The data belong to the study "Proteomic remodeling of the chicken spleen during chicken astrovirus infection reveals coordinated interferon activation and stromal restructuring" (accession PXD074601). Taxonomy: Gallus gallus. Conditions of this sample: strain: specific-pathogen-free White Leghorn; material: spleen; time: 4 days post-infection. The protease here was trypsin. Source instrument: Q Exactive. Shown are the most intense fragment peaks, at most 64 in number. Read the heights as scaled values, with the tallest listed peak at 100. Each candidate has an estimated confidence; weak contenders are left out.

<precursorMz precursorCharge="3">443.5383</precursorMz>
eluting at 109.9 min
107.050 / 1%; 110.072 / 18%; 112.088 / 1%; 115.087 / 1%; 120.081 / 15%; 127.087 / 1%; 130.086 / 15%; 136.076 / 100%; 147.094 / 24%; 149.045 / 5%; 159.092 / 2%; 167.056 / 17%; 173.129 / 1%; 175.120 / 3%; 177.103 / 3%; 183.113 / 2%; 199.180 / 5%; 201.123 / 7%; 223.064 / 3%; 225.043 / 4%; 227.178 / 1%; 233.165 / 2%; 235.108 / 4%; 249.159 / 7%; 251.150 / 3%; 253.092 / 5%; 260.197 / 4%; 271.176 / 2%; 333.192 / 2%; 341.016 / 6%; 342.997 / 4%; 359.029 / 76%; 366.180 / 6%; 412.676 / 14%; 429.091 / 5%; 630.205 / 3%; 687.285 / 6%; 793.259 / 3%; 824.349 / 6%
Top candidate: YLDLHDC[+45.9877]YLK (prob. 90%)
Chemical formula: C60H89N13O17S2
Theoretical neutral mass: 1327.5941 Da
Cleavages seen: 3 of 9
Species: Gallus gallus
Observed mass: 1327.593 Da
Stretches of unproven order: Y1-L4, D6-Y8, L9-K10
Ion assignments:
136.076,immonium Y
110.072,immonium H
130.086,y1-NH3+
412.676,y6++
249.159,a2+
366.180,internal DLH
824.349,y6+
687.285,y5+
253.092,internal HD
260.197,y2+
251.150,internal LH